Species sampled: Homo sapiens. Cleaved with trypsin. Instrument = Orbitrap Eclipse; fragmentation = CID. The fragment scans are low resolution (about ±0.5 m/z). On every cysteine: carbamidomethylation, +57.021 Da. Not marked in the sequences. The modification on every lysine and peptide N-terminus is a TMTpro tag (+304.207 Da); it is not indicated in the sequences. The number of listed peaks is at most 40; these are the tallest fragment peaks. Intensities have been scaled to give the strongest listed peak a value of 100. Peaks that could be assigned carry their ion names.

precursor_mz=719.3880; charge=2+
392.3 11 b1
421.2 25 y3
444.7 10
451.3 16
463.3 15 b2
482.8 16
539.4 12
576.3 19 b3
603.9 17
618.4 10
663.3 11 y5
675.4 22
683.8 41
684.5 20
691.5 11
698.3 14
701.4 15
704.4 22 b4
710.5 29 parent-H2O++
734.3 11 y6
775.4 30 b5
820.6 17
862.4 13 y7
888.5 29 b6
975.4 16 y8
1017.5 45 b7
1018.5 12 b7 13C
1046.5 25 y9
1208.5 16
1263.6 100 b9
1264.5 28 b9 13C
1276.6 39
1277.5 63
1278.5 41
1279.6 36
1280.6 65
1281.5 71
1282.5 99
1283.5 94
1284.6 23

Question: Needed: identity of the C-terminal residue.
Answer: It is arginine (R).

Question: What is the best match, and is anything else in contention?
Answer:
1. SALQALEMDR | confident, 99%

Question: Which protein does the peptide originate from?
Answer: Spliceosome associated factor 3, U4/U6 recycling protein (SART3, Q15020), residues 758 to 767.

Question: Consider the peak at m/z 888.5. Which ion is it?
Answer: The peak at m/z 888.5 belongs to b6, i.e. the first 6 residues (SALQAL), charge 1+.